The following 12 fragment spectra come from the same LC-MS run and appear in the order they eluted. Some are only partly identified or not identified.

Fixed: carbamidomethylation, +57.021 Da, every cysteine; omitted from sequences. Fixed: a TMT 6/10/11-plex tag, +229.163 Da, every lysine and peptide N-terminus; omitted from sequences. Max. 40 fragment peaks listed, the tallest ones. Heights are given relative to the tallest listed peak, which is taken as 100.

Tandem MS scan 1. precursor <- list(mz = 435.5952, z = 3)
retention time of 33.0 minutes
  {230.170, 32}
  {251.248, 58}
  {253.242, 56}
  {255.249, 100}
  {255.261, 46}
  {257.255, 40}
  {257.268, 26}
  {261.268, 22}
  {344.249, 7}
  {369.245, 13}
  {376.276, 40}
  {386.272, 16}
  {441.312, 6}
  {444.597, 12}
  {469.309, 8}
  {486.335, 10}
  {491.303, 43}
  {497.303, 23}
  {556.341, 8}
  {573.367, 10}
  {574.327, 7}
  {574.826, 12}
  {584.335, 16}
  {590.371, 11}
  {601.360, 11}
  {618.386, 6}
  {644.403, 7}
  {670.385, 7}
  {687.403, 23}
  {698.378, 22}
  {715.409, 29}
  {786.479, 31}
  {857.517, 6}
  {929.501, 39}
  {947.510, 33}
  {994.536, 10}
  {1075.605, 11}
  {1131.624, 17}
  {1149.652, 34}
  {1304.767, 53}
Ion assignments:
y1 376.276
y2 491.303
y3 590.371
b1 386.272
b3 601.360
b4 715.409
b6 929.501
b2-17 497.303
b3-17 584.335
b4-17 698.378
a2 486.335
a3 573.367
parent 1304.767
cleaved tag 230.170
Candidate: RQSNVDK - strong, 90%

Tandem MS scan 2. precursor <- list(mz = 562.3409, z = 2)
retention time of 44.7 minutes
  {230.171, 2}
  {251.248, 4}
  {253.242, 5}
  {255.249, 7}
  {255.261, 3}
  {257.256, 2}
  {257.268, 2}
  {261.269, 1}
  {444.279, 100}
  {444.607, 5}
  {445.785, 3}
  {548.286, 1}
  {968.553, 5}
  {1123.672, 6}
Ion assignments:
b4 548.286
parent 1123.672
cleaved tag 230.171
Candidate: GSSSVTK - weak, 55%

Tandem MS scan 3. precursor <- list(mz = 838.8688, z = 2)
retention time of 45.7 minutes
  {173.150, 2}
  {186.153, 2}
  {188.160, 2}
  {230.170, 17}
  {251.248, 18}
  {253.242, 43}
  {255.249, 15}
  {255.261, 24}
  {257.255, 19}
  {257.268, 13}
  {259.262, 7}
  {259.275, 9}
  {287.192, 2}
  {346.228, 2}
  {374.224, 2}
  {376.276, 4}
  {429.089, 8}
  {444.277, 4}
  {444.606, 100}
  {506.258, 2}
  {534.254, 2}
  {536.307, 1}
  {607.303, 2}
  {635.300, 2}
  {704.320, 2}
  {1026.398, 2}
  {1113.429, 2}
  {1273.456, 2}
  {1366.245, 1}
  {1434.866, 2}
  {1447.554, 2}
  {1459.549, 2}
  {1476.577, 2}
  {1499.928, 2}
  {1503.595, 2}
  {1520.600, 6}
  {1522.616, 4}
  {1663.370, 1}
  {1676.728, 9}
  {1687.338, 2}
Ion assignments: -
Candidate: unknown

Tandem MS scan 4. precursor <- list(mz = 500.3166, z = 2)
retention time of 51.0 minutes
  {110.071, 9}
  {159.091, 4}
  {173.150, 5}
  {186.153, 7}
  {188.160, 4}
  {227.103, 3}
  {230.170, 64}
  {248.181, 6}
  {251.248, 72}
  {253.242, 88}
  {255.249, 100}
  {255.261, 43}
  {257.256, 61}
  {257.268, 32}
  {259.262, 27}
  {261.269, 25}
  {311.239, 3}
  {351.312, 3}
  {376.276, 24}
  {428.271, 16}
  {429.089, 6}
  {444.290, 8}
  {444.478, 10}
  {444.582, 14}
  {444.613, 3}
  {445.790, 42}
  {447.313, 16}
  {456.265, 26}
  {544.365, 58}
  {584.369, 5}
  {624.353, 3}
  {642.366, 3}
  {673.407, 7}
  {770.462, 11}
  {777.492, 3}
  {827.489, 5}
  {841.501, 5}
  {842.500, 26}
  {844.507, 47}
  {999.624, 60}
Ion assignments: -
Candidate: not identified

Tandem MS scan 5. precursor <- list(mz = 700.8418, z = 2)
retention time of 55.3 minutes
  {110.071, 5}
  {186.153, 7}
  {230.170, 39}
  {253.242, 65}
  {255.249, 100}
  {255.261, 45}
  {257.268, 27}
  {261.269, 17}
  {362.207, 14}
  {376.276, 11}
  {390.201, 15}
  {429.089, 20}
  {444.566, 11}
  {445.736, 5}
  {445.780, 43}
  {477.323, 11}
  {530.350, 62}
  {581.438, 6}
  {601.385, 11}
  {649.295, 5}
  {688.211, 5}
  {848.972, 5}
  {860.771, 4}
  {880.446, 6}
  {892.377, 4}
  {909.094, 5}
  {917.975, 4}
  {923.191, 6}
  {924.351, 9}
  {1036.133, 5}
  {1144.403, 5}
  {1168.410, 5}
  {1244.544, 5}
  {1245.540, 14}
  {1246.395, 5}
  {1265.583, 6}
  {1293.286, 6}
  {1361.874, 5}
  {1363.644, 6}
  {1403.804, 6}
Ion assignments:
y1 376.276
y2 477.323
y5 880.446
b1 390.201
b3 649.295
b5 924.351
a1 362.207
cleaved tag 230.170
Candidate: CMQCDTK - moderate, 70%

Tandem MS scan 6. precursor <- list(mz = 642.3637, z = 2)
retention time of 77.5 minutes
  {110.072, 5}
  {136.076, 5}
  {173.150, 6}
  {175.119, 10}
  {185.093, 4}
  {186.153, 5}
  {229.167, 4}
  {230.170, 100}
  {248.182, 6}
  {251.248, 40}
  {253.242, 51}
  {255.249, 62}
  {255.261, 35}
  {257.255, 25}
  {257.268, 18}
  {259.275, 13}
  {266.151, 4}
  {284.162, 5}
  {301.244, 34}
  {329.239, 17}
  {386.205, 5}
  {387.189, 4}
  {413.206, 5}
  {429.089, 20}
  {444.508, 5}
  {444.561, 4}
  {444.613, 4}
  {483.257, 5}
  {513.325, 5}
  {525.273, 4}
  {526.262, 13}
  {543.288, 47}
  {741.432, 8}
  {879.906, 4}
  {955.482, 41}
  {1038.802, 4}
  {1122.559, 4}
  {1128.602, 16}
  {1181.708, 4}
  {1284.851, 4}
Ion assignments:
y1 175.119
y5 543.288
y7^2 386.205
y9 955.482
b1 329.239
b3 513.325
b5 741.432
y5-18 525.273
y5-17 526.262
a1 301.244
int(PSV-18) 266.151
int(PSV) 284.162
int(PSVE) 413.206
cleaved tag 230.170
Candidate: VPSVEPPSSR - weak, 50%

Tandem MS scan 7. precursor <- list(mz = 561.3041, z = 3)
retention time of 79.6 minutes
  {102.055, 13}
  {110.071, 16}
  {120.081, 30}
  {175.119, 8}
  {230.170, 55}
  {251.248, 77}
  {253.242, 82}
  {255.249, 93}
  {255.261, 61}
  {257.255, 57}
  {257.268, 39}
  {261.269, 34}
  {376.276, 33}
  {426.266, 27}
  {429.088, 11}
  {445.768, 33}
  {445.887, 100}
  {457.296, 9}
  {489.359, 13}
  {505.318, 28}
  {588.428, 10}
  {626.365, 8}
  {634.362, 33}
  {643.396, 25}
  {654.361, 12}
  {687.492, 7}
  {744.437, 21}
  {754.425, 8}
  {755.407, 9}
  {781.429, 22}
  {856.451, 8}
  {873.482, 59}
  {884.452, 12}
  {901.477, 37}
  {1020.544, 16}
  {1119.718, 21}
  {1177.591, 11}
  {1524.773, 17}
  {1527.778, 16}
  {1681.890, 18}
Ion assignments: -
Candidate: no confident match

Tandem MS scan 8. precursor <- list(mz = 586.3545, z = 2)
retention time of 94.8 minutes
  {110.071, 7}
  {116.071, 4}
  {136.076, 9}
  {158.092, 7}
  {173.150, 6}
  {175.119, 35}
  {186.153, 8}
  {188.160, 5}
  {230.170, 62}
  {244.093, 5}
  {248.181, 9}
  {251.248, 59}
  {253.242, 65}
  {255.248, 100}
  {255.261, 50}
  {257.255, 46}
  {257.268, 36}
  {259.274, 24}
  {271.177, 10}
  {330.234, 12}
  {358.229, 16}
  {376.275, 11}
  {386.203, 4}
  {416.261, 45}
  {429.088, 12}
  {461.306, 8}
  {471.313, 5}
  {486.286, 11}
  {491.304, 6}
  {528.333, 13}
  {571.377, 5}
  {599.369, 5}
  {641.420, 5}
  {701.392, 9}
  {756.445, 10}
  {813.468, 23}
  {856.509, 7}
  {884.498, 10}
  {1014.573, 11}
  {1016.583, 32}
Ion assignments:
y1 175.119
y4 416.261
y7 701.392
b1 358.229
b2 471.313
b3 528.333
b4 641.420
b5 756.445
b6 813.468
b7 884.498
y1-17 158.092
y2-17 271.177
a1 330.234
a7 856.509
int(DGA) 244.093
cleaved tag 230.170
Candidate: QLGLDGAIR - very strong, 98%

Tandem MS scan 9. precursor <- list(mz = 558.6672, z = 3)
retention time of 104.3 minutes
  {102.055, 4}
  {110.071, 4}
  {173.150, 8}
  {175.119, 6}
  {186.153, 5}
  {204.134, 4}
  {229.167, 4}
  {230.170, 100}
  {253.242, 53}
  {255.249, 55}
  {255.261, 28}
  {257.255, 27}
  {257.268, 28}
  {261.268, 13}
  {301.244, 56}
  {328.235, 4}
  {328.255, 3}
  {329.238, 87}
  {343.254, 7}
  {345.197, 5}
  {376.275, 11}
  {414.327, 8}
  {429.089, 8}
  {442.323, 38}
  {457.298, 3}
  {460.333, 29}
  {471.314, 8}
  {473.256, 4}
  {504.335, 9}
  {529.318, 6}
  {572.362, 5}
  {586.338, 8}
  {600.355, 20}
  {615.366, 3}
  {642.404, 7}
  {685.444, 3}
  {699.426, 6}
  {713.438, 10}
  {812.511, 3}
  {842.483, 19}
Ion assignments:
y1 376.275
y2 504.335
b1 343.254
b2 471.314
b3 600.355
b4 713.438
b5 842.483
y3-17 615.366
a3 572.362
a4 685.444
E immonium 102.055
cleaved tag 230.170
Candidate: IQELEVTQQK - strong, 90%

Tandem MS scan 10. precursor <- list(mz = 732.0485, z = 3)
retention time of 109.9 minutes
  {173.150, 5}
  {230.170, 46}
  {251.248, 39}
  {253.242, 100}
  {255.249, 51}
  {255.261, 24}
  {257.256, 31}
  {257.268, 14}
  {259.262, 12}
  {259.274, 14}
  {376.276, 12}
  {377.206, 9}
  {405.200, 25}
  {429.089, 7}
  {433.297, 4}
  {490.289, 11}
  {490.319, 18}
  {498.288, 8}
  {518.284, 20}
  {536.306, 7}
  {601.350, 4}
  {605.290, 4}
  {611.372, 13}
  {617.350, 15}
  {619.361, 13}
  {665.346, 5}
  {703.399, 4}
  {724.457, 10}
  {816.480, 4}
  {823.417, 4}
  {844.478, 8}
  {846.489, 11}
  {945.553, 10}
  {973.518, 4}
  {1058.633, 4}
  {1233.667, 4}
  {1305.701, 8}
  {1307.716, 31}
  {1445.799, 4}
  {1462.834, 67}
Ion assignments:
y1 376.276
y2 433.297
y3 490.319
y8 945.553
y9 1058.633
cleaved tag 230.170
Candidate: AMCEVMGQLGVAIDGGK - very weak, 30%

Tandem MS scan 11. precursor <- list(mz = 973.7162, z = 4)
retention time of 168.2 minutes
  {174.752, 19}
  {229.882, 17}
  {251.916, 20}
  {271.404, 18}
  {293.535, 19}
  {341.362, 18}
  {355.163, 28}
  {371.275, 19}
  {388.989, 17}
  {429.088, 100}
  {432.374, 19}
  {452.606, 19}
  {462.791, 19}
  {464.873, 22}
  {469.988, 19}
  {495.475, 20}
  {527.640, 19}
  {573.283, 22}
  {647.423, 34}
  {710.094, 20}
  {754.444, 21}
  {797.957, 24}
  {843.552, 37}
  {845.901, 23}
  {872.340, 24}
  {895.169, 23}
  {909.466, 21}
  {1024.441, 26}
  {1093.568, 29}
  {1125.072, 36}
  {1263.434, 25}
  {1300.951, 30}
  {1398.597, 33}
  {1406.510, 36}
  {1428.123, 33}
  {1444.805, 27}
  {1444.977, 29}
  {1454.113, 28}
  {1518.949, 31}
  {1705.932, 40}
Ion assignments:
y4 647.423
y6 843.552
b4 573.283
Candidate: GNDGWQVLDPTPQELSDGEFCCGPCPVSAIK - weak, 60%

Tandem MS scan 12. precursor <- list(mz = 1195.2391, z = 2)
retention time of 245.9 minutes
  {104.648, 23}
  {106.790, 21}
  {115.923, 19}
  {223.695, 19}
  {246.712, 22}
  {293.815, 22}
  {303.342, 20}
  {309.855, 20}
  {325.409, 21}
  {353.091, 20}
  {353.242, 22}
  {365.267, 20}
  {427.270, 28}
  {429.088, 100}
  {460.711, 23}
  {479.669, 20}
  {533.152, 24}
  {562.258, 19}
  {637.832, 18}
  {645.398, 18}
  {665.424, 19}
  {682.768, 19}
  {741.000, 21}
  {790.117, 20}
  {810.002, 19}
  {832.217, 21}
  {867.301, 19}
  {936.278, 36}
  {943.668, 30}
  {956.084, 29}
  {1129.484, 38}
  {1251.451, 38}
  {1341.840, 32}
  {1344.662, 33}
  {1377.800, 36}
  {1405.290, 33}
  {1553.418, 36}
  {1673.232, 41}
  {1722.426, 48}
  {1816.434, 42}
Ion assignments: -
Candidate: unidentified

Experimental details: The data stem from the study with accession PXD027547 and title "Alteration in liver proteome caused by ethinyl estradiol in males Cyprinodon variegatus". Sample origin: Cyprinodon variegatus. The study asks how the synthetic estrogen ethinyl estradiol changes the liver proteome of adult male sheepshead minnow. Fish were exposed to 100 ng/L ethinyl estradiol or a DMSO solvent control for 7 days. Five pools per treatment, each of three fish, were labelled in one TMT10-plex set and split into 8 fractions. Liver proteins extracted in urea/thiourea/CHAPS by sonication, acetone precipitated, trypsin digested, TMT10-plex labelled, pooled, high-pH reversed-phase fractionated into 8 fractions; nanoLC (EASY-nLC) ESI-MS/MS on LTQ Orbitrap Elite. Conditions of this sample: run type: fraction series; material: liver; sex: male; TMT mix: 5 ethinyl estradiol 100 ng/L pools and 5 solvent control (DMSO) pools; time: 7 days exposure. Digest: trypsin. Data were collected on LTQ Orbitrap Elite.